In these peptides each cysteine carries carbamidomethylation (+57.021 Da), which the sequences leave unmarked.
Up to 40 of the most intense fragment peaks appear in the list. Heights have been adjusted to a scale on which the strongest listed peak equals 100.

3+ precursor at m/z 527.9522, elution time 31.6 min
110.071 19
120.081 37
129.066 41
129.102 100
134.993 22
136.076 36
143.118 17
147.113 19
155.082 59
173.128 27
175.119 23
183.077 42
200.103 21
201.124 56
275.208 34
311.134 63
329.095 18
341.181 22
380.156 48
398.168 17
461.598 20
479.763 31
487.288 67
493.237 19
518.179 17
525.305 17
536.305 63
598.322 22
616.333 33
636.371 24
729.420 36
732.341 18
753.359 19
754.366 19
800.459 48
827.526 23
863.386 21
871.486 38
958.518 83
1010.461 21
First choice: [-18.0106]-EAQSLISAAIEPDKK, 75%
Neutral mass: 1580.835 Da
Explained peaks: y1 +K 147.113, y2 +K 275.208, y4 +PD 487.288, y5 +E 616.333, y6 +I 729.420, y7 +A 800.459, y8 +A 871.486, y9 +S 958.518, y9^2 479.763, y10^2 +I 536.305, y12^2 +SL 636.371, b2 +[-18.0106]-EA 183.077, b3 +Q 311.134, b4 +S 398.168, y1-H2O 129.102, y5-H2O 598.322, b4-H2O 380.156, b5-H2O 493.237, a2 155.082, internal SL-CO 173.128, internal AQ 200.103, internal SL 201.124, internal PDK 341.181

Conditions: The sample was taken from Homo sapiens. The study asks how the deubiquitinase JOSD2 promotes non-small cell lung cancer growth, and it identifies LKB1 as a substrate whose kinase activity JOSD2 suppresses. The peptides come from proteins digested with trypsin. MS instrument: Q Exactive Plus | fragmentation: HCD.